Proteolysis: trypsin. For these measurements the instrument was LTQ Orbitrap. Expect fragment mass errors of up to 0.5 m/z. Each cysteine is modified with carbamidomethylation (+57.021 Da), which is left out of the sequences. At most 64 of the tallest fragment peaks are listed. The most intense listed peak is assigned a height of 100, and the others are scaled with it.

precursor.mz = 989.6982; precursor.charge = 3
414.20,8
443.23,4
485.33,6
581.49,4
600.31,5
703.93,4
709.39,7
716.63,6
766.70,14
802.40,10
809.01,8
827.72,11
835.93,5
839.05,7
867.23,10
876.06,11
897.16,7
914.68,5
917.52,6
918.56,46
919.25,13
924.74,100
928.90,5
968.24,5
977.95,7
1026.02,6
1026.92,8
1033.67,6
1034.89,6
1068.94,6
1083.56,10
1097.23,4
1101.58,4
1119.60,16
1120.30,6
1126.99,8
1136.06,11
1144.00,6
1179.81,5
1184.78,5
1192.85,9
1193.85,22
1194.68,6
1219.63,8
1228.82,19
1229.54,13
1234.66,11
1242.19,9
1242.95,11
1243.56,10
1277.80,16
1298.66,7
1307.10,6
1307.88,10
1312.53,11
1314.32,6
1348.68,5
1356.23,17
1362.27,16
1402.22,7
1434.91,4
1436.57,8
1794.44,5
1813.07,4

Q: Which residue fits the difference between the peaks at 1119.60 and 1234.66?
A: The gap is 115.06, which matches aspartate (D), residue mass 115.03.

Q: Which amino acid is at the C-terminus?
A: K (lysine).

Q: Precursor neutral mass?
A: (m/z − 1.00728) × 3 = 2966.073 Da.

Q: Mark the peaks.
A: 414.20 y(4); 485.33 y(5); 600.31 y(6); 802.40 y(8); 917.52 y(9); 1119.60 y(11); 1234.66 y(12); 1436.57 y(14); 1242.95 y(22)++; 1307.88 y(23)++; 1356.23 y(24)++; 709.39 b(6); 766.70 b(12)++; 867.23 b(14)++; 924.74 b(15)++; 968.24 b(16)++; 1026.02 b(17)++; 1083.56 b(18)++; 1126.99 b(19)++; 1242.19 b(21)++; 1277.80 b(22)++; 1101.58 y(11)-H2O; 1307.10 y(24)-H3PO4++; 876.06 b(15)-H3PO4++; 919.25 b(16)-H3PO4++; 1192.85 b(21)-H3PO4++; 1228.82 b(22)-H3PO4++; 1312.53 b(24)-H3PO4++; 1362.27 b(25)-H3PO4++

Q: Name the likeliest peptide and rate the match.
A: KKPEPES(+79.97)DS(+79.97)DEESDDSDDSDDAPAVK
Confidence in the match: 0.85
Other possibilities: KKPEPESDS(+79.97)DEES(+79.97)DDSDDSDDAPAVK (confidence 0.05); KKPEPES(+79.97)DSDEES(+79.97)DDSDDSDDAPAVK (confidence 0.05)

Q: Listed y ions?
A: y4, y5, y6, y8, y9, y11, y12, y14, y22, y23 and y24.

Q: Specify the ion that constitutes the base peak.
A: Ion: b(15)++. m/z: 924.74. Corresponds to the first 15 residues (KKPEPESDSDEESDD), charge 2+.

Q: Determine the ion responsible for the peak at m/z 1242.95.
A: The annotation at m/z 1242.95 is y(22)++, which stands for the last 22 residues (PESDSDEESDDSDDSDDAPAVK), charge 2+.